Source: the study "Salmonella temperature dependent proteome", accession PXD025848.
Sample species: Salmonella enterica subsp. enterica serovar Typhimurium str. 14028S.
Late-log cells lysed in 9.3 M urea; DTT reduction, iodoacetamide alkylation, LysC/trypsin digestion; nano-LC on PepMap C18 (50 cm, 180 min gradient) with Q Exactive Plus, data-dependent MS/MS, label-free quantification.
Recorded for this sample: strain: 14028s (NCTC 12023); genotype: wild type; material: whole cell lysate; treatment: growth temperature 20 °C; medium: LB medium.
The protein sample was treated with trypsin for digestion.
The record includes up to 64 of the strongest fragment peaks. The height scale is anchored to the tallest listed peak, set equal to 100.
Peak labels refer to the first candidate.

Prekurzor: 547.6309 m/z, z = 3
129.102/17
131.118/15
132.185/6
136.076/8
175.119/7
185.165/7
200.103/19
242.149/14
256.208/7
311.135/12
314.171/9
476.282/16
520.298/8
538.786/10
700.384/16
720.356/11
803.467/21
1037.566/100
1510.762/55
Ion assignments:
175.12	y1
476.28	y4
803.47	y7
1037.57	y9
700.38	y12^2+
242.15	b2
1510.76	y13-NH3
200.10	internal-QA
136.08	immonium Y
Peptide call: IQAQYPHDVITTVR
Probability correct: 90%
PTMs: none | Cleavages seen: 5 of 13